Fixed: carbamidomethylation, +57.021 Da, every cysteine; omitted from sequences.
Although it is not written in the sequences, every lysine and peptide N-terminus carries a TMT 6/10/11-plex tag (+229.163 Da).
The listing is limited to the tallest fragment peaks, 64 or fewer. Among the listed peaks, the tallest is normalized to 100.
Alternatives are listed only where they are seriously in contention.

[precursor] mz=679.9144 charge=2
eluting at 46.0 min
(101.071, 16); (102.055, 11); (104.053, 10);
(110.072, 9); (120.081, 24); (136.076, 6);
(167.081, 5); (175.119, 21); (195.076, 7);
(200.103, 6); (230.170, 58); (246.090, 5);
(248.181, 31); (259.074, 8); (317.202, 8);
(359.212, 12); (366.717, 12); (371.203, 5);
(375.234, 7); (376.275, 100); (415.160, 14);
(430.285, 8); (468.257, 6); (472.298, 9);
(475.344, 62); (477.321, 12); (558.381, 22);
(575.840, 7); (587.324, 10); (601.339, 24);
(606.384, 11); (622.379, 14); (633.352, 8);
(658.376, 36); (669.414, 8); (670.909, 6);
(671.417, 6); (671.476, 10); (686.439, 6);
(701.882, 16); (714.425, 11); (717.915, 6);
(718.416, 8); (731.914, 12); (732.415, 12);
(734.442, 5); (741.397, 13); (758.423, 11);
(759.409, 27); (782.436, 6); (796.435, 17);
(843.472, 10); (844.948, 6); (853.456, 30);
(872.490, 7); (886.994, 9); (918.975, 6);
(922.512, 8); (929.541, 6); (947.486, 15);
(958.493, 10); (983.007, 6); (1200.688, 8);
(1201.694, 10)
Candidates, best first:
#1 SILQIAETVR (moderate)
Labelled peaks: immonium Q = 101.07, immonium E = 102.06, y1 = 175.12, whole tag = 230.17, b1 = 317.20, y3 = 375.23, b2 = 430.29, precursor-H2O^2 = 670.91, precursor-H2O^2 iso1 = 671.42, y8 = 929.54

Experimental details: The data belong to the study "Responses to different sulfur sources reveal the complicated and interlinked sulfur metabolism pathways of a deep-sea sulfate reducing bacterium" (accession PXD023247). Derived from Oceanidesulfovibrio marinus. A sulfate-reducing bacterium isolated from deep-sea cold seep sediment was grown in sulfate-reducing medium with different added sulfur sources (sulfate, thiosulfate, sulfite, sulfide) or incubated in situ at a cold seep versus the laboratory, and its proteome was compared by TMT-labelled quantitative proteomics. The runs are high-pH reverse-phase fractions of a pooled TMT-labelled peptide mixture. The sample: run type: fraction series; strain: CS1; material: cells. The digestion used trypsin. Acquisition: HCD on Q Exactive Plus.